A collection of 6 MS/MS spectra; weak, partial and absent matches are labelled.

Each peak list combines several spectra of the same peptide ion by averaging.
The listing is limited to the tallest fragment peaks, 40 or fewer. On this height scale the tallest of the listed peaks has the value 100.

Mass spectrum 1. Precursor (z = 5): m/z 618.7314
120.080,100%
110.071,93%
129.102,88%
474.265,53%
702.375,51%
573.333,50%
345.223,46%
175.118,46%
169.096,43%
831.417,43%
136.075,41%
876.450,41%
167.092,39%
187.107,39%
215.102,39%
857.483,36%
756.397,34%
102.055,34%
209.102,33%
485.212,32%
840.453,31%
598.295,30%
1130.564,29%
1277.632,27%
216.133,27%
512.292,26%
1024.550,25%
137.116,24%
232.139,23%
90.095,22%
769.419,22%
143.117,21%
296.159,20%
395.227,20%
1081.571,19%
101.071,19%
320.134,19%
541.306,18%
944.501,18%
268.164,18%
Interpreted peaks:
175.118,y1 +R
512.292,y4 +SLH
1081.571,y10
209.102,b2 +HA
485.212,b4 +EF
598.295,b5 +L
320.134,b3-H2O
268.164,int(LPG)
101.071,Q immonium
102.055,E immonium
110.071,H immonium
120.080,F immonium
Possible peptides:
  HAEFLAQDDGVIHLLHVLPGSAS(cam)LSLHR (0.90)
Formula: C138H217N41O40
Calculated mass: 3088.6207 Da
From protein: Universal stress protein UP12 (uspG, P39177)
Protein's organism: Escherichia coli
Residues the ladder does not order: H1-A2, E3-F4, A6-L18, P19-L24, S25-H27

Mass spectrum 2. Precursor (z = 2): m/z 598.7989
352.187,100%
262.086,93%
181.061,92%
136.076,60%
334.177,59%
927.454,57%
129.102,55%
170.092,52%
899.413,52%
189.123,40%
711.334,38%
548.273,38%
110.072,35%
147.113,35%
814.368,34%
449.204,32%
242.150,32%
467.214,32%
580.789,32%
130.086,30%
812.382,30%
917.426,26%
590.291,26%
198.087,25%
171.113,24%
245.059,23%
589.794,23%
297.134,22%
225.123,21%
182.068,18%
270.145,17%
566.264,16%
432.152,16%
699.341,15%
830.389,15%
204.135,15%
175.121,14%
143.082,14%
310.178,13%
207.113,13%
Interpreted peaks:
147.113,y1 +K
204.135,y2 +G
699.341,y7
814.368,y8 +D
927.454,y9 +I
270.145,b2 +(ac)-QV
129.102,y1-H2O
130.086,y1-NH3
143.082,a1
242.150,a2
589.794,parent-H2O++
590.291,parent-NH3++
110.072,H immonium
Possible peptides:
  (ac)-QVIDASHAEGK (0.99)
Formula: C50H81N15O19
Calculated mass: 1195.5833 Da
From protein: Phosphoenolpyruvate-protein phosphotransferase (ptsI, P08839)
Protein's organism: Escherichia coli
Residues the ladder does not order: Q1-V2, A5-E9

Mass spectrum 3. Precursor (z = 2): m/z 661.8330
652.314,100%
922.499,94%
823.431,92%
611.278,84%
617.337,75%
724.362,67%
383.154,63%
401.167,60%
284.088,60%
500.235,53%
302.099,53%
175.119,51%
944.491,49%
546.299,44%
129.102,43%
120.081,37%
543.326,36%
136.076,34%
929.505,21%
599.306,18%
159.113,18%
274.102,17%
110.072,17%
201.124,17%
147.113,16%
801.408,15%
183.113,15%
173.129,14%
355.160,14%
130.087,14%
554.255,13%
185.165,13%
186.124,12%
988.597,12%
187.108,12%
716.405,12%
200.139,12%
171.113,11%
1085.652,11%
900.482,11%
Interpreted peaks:
175.119,y1 +R
554.255,y4 +YTD
611.278,y5 +G
724.362,y6 +L
823.431,y7 +V
922.499,y8 +V
302.099,b3 +DGS(ac)
401.167,b4 +V
500.235,b5 +V
599.306,b6 +V
284.088,b3-H2O
383.154,b4-H2O
274.102,a3
171.113,int(LG)
136.076,Y immonium
Possible peptides:
  DGS(ac)VVVLGYTDR (0.99)
Formula: C57H91N15O21
Calculated mass: 1321.6514 Da
From protein: Outer membrane protein A (ompA, P0A910)
Protein's organism: Escherichia coli
Residues the ladder does not order: D1-S3, Y9-D11

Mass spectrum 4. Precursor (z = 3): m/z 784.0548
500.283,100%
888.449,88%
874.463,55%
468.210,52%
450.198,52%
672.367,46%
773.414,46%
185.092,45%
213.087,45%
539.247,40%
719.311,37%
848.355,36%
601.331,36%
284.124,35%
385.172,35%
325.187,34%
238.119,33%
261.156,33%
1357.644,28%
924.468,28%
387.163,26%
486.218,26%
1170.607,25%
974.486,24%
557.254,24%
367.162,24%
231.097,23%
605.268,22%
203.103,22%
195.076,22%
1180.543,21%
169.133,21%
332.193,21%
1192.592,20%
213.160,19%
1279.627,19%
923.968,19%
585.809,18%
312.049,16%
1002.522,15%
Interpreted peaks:
261.156,y3 +GGK
332.193,y4 +A
500.283,y6 +PA
601.331,y7 +T
672.367,y8 +A
773.414,y9 +T
874.463,y10 +T
1002.522,y11 +Q
1170.607,y13 +PA
585.809,y13++
1180.543,b12
325.187,int(PVQ)
Possible peptides:
  ETATTAPVQTASPAQTTATPAAGGK with a sodium ion in place of a proton (+21.982 Da); the site is not settled (0.90)

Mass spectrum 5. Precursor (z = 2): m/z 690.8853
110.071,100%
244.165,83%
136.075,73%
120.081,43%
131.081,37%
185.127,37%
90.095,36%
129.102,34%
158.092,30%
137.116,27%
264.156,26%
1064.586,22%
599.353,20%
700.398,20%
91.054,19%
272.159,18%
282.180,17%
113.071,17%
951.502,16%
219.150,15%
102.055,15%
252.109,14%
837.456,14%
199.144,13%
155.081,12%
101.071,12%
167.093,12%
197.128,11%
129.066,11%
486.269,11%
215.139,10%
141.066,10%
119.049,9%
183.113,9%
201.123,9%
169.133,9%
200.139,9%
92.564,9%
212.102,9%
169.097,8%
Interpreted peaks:
110.071,H immonium
120.081,F immonium
Possible peptides:
  T(prop)ILNHTLGFPR(prop) (0.50)
  T(prop)IINHTLGFPR(prop) (0.10)
  anything else (0.40)

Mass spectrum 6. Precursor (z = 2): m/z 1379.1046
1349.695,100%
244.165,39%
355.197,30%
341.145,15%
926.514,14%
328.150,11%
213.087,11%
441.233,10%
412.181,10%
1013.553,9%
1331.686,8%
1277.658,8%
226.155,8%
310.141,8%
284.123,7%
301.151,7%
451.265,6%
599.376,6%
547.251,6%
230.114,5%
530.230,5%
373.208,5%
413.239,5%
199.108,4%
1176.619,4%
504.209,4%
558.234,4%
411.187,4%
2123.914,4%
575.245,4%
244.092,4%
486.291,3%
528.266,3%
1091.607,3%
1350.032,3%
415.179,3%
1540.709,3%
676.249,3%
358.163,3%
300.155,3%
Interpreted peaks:
244.165,y2 +PK
373.208,y3 +E
486.291,y4 +I
599.376,y5 +L
926.514,y8 +PTE
1013.553,y9 +S
1176.619,y10 +Y
1277.658,y11 +T
284.123,b3 +APD
412.181,b4 +Q
575.245,b5 +Y
226.155,y2-H2O
355.197,y3-H2O
547.251,a5
230.114,int(GAT)
310.141,int(PTE-H2O)
328.150,int(PTE)
341.145,int(PDQ)
415.179,int(SPTE)
441.233,int(PTEL)
504.209,int(PDQY)
676.249,int(PDQYGD)
Possible peptides:
  APDQYGDNC(cam)EVCGATYSPTELIEPK (0.90)
Formula: C117H177N29O44S2
Calculated mass: 2756.1946 Da
Residues the ladder does not order: A1-D3, G6-A14, P18-E20, P24-K25

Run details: The sample is from Escherichia coli. Fragmentation was carried out by HCD.